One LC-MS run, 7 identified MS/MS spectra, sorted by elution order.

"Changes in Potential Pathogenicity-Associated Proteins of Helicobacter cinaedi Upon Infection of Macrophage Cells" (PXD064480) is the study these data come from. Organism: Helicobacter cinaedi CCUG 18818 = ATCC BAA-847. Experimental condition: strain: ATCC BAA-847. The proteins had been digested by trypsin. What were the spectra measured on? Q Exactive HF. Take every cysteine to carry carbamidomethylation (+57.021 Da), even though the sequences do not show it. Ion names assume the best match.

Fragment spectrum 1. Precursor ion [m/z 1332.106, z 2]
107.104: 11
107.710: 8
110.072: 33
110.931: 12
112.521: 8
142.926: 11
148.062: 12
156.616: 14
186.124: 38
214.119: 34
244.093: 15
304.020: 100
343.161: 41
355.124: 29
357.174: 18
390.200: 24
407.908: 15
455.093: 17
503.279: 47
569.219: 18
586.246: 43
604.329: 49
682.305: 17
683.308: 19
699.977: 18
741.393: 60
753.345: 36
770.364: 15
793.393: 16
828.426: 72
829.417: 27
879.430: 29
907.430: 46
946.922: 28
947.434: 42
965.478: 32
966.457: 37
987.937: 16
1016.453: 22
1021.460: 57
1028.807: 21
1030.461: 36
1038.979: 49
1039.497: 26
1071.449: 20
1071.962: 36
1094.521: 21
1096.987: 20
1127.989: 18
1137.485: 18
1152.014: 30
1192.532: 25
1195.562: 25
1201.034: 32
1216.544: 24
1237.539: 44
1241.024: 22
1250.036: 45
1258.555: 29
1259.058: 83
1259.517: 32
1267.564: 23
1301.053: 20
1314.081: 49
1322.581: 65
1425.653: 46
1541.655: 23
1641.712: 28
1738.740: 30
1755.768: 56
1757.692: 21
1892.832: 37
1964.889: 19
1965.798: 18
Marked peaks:
ion	m/z
immonium H	110.072
a2	186.124
b2	214.119
int(QD)	244.093
b3	343.161
int(VEQ)	357.174
y3	390.200
y4	503.279
b5-NH3	569.219
b5	586.246
y5	604.329
b6-NH3	682.305
b6-NH3 M+1	683.308
y6	741.393
b7-NH3	753.345
b7	770.364
y7	828.426
a8	879.430
b8	907.430
y16(2+)	946.922
y8	965.478
b9	1021.460
y18-NH3(2+)	1030.461
y18(2+)	1038.979
b19-H2O(2+)	1071.449
b19-NH3(2+)	1071.962
y9	1094.521
b20-H2O(2+)	1127.989
y20-NH3(2+)	1152.014
b21-NH3(2+)	1192.532
y10	1195.562
b21(2+)	1201.034
y21-NH3(2+)	1216.544
b11	1237.539
b22-NH3(2+)	1250.036
b22(2+)	1258.555
b22(2+) M+1	1259.058
p-H2O(2+)	1322.581
y12	1425.653
y14	1641.712
y15-NH3	1738.740
y15	1755.768
y16	1892.832
Assignment: NVEQDLAHNTDTETEHSHTLQDK picked at isotope +1, 0.99
Elemental formula: C108H168N34O45 | Monoisotopic mass: 2661.1903 Da | Backbone bonds with an ion: 17 of 22 | Taxon: Helicobacter cinaedi | Observed mass: 2662.197 Da (M+1 peak)

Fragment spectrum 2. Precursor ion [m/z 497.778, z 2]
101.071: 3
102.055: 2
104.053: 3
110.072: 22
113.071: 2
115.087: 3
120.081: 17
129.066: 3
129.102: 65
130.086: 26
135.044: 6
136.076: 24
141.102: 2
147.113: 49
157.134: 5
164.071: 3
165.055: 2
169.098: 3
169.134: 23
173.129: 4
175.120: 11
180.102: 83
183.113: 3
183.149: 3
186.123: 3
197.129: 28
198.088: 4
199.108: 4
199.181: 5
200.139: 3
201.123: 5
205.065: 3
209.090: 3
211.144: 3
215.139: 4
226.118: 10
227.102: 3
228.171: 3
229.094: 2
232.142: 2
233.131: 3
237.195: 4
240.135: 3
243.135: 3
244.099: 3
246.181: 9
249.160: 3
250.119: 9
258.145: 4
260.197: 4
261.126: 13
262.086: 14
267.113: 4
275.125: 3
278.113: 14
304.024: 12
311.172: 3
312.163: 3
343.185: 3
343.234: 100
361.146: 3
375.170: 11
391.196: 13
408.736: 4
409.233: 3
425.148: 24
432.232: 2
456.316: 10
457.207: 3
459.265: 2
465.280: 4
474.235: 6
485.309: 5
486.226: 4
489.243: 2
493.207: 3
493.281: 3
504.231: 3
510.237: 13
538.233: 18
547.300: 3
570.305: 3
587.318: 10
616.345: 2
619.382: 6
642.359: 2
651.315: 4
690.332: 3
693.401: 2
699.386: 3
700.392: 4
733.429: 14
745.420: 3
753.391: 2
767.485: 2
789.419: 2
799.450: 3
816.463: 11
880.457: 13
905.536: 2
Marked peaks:
ion	m/z
immonium M	104.053
y1-H2O	129.102
y1-NH3	130.086
immonium Y	136.076
y1	147.113
b2-CH4SO	197.129
y2-H2O	228.171
a2	233.131
y2	246.181
b2	261.126
b3-CH4SO	311.172
y3	343.234
b3	375.170
int(NYI)	391.196
int(M[Oxidation]NY)	425.148
y4	456.316
b4-CH4SO	474.235
a4	510.237
b4	538.233
b5-CH4SO	587.318
y5	619.382
b5	651.315
y6	733.429
y7-CH4SO	816.463
y7	880.457
Assignment: IM[Oxidation]NYIPVK picked at isotope +1, 0.99
Elemental formula: C46H76N10O12S | Monoisotopic mass: 992.5365 Da | Backbone bonds with an ion: 7 of 7 | Taxon: Helicobacter cinaedi | Observed mass: 993.541 Da (M+1 peak)

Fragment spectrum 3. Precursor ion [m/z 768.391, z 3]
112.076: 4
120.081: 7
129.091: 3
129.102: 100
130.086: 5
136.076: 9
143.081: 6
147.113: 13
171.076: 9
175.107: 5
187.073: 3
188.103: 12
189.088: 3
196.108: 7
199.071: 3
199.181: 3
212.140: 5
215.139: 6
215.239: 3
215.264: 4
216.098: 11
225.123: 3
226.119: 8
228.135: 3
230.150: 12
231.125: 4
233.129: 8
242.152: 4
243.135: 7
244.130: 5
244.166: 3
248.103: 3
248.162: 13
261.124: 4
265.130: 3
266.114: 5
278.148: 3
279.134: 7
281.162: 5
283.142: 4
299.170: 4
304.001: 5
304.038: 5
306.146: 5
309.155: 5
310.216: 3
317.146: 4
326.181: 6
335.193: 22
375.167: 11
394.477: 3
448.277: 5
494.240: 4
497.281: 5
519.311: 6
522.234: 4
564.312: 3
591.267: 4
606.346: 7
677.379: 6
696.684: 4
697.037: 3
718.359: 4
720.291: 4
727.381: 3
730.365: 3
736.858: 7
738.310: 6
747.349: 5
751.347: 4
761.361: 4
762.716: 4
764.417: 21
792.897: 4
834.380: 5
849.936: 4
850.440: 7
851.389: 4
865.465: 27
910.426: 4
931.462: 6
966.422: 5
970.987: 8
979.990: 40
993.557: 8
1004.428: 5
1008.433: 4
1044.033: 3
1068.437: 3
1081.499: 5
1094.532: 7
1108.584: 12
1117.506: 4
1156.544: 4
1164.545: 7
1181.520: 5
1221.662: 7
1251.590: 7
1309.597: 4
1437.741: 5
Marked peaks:
ion	m/z
immonium F	120.081
y1-H2O	129.102
y1-NH3	130.086
immonium Y	136.076
y1	147.113
int(TS-H2O)	171.076
a2	188.103
int(TS)	189.088
b2-NH3	199.071
int(EI-CO)	215.139
b2	216.098
int(EI-H2O)	225.123
y2-H2O	230.150
int(PY-CO)	233.129
int(EI)	243.135
int(DK)	244.130
y2	248.162
int(PY)	261.124
int(SASA)	317.146
b3-H2O	326.181
y3	335.193
int(PYN)	375.167
y4	448.277
y10(2+)	497.281
y5	519.311
int(PYNF)	522.234
y6	606.346
y7	677.379
b6	718.359
int(PYNFSE)	738.310
b13-NH3(2+)	761.361
y8	764.417
y15(2+)	792.897
y16(2+)	849.936
y16(2+) M+1	850.440
y9	865.465
y17(2+)	931.462
y18-H2O(2+)	970.987
y18(2+)	979.990
y10	993.557
y19(2+)	1044.033
b9	1081.499
y11	1108.584
y12	1221.662
b11	1309.597
y14	1437.741
Assignment: NTKPYNFSEIDKTSASAISTK picked at isotope +1, 0.99
Elemental formula: C100H160N26O36 | Monoisotopic mass: 2301.1489 Da | Backbone bonds with an ion: 18 of 20 | Observed mass: 2302.151 Da (M+1 peak)

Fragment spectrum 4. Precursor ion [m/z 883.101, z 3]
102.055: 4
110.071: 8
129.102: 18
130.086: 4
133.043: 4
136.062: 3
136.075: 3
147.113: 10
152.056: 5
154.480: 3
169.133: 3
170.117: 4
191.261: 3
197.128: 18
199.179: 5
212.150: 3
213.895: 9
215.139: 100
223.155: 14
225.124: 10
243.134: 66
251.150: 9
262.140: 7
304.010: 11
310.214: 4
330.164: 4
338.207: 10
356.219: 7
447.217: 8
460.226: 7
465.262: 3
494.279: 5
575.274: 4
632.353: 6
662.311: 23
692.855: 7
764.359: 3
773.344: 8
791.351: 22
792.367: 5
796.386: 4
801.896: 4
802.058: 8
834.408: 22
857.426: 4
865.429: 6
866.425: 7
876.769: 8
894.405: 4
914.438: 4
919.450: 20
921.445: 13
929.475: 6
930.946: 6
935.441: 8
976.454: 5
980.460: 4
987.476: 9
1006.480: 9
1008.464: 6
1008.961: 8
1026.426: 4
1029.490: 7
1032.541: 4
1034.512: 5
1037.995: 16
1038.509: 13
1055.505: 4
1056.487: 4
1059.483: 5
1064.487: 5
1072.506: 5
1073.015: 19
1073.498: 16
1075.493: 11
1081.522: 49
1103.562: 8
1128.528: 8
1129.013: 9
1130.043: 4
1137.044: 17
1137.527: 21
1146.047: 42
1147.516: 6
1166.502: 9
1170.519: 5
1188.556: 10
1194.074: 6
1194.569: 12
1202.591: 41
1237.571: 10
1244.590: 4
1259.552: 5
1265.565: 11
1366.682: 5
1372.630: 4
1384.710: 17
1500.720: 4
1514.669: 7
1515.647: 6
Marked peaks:
ion	m/z
a1	102.055
y1-H2O	129.102
y1-NH3	130.086
y1	147.113
a2	215.139
b2-H2O	225.124
b2	243.134
y2	262.140
int(IES)	330.164
b3-H2O	338.207
b3	356.219
y4	447.217
y8(2+)	460.226
y5	575.274
y6	662.311
y20(3+)	764.359
y7-H2O	773.344
y7	791.351
y14(2+)	801.896
y21(3+)	802.058
y15-H2O(2+)	857.426
y15(2+)	866.425
p-H2O(3+)	876.769
y8	919.450
y16-H2O(2+)	921.445
y17(2+)	987.476
y18-NH3(2+)	1029.490
y9	1032.541
y18(2+)	1037.995
y19-H2O(2+)	1072.506
y19-NH3(2+)	1073.015
y19(2+)	1081.522
y10	1103.562
y20-H2O(2+)	1137.044
y20-NH3(2+)	1137.527
y20(2+)	1146.047
y21-NH3(2+)	1194.074
y21-NH3(2+) M+1	1194.569
y21(2+)	1202.591
Assignment: EIIESTNQEIRDDAIKESQNADK picked at isotope +1, 0.99
Elemental formula: C108H180N32O45 | Monoisotopic mass: 2645.2780 Da | Backbone bonds with an ion: 16 of 22 | Taxon: Helicobacter cinaedi | Observed mass: 2646.281 Da (M+1 peak)

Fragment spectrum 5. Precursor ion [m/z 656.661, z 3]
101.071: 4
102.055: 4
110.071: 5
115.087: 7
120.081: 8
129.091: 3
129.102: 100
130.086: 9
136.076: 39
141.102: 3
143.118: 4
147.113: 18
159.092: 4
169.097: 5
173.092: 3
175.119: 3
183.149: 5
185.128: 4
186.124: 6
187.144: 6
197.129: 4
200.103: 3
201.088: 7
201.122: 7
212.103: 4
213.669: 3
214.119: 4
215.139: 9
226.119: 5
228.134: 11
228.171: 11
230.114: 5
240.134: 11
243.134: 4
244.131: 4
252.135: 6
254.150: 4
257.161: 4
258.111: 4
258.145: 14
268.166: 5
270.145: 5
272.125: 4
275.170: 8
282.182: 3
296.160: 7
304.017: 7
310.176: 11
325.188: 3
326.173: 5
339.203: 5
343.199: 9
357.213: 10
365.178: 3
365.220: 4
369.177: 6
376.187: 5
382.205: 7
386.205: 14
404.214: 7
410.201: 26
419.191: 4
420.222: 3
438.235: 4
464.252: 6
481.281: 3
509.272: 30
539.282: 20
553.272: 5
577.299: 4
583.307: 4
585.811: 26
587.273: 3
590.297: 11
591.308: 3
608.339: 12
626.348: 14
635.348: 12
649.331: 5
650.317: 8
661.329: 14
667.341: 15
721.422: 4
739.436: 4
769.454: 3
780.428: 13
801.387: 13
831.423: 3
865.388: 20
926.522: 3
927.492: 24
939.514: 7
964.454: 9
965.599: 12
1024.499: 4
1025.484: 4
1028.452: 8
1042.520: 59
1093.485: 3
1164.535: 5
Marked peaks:
ion	m/z
immonium Q	101.071
a1	102.055
y1-H2O	129.102
y1-NH3	130.086
immonium Y	136.076
y1	147.113
immonium W	159.092
b2-H2O	240.134
int(PAT-H2O)	252.135
b5-H2O(2+)	254.150
y2-H2O	257.161
b2	258.145
int(VPA)	268.166
int(PAT)	270.145
y2	275.170
b3-H2O	339.203
b3	357.213
y3-H2O	386.205
y3	404.214
int(PATIAE)	583.307
y4	590.297
b6-H2O	608.339
b6	626.348
p-H2O(3+)	650.317
y5	661.329
b7-H2O	721.422
b7	739.436
y7-CH4SO	801.387
y7	865.388
b9	939.514
y8-CH4SO	964.454
y8	1028.452
y10-CH4SO	1164.535
Assignment: EKVPATIAEYGM[Oxidation]AWEQK picked at isotope +1, 0.99
Elemental formula: C88H135N21O28S | Monoisotopic mass: 1965.9506 Da | Backbone bonds with an ion: 11 of 16 | Taxon: Helicobacter cinaedi | Observed mass: 1966.961 Da (M+1 peak)

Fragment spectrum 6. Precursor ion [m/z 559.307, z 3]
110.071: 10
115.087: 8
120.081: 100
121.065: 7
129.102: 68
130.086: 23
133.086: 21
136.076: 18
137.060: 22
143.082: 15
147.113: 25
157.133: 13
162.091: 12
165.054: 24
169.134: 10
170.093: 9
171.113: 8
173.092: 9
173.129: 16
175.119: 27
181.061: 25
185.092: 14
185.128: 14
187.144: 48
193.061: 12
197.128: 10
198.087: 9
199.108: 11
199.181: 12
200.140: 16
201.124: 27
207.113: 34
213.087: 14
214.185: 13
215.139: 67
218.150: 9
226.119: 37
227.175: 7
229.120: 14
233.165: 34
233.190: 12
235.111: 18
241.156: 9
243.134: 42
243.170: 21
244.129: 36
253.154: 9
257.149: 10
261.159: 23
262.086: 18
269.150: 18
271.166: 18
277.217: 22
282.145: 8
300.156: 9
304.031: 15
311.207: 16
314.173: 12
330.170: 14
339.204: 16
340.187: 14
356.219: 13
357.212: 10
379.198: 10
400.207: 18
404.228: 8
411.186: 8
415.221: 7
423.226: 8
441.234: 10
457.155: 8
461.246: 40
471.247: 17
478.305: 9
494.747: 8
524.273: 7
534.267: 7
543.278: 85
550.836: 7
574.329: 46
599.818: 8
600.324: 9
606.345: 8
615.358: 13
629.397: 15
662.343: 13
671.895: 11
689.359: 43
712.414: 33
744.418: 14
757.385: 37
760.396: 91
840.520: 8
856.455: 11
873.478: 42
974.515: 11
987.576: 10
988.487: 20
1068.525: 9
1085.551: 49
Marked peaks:
ion	m/z
immonium H	110.071
immonium F	120.081
y1-H2O	129.102
y1-NH3	130.086
y1	147.113
b2-CH4SO	198.087
y2-H2O	200.140
y2-NH3	201.124
y2	218.150
b2	262.086
y4	478.305
y9(2+)	550.836
y10-H2O(2+)	606.345
y5	615.358
y11(2+)	671.895
y6	712.414
y7	840.520
y8	987.576
Assignment: NM[Oxidation]ALELFKPHLFAK picked at isotope +1, 0.99
Elemental formula: C79H123N19O19S | Monoisotopic mass: 1673.8963 Da | Backbone bonds with an ion: 10 of 13 | Taxon: Helicobacter cinaedi | Observed mass: 1674.899 Da (M+1 peak)

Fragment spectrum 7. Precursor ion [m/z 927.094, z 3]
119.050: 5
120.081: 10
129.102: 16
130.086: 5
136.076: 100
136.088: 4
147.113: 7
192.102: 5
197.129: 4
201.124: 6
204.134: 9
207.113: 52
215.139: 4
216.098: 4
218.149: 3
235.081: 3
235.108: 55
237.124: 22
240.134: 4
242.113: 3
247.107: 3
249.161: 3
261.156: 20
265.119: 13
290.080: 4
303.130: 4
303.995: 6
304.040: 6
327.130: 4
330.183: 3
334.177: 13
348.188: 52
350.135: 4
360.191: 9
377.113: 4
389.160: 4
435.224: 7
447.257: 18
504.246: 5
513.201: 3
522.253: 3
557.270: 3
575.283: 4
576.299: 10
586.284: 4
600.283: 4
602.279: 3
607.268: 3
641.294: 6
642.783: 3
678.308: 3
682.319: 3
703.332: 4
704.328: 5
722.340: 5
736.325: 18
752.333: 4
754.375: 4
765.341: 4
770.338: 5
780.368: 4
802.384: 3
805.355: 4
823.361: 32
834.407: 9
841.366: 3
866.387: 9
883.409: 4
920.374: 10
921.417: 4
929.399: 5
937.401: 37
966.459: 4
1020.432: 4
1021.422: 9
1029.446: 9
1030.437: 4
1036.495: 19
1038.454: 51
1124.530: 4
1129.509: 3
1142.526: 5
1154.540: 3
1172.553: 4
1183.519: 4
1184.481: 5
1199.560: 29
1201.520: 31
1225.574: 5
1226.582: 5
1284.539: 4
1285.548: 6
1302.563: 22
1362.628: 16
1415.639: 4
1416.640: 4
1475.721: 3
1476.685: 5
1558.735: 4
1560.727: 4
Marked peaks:
ion	m/z
immonium F	120.081
y1-H2O	129.102
y1-NH3	130.086
immonium Y	136.076
y1	147.113
int(LT-H2O)	197.129
int(VT)	201.124
y2	204.134
a2	207.113
int(LT)	215.139
int(TN)	216.098
b2	235.108
int(TY-CO)	237.124
int(TY-H2O)	247.107
y3	261.156
int(TY)	265.119
int(CE)	290.080
int(TNS)	303.130
b3	334.177
y4	348.188
int(ADY)	350.135
int(SCE)	377.113
b4	435.224
y5	447.257
b5-H2O	504.246
int(ADYY)	513.201
b5	522.253
b6-H2O	575.283
y6	576.299
b11(2+)	600.283
y12-H2O(2+)	642.783
b7-H2O	704.328
b7	722.340
y7	736.325
b14-NH3(2+)	780.368
y8-H2O	805.355
y8	823.361
y9-NH3	920.374
y9	937.401
y10-NH3	1021.422
b10	1036.495
y10	1038.454
y11-NH3	1184.481
b11	1199.560
y11	1201.520
y12-NH3	1285.548
y12	1302.563
b12	1362.628
y13	1415.639
y13 M+1	1416.640
b14-H2O	1558.735
Assignment: SFVTSAEKADYYLTYTNSCEVSGGK picked at isotope +2, 0.99
Elemental formula: C121H181N29O44S | Monoisotopic mass: 2776.2538 Da | Backbone bonds with an ion: 20 of 24 | Taxon: Helicobacter cinaedi | Observed mass: 2778.260 Da (M+2 peak)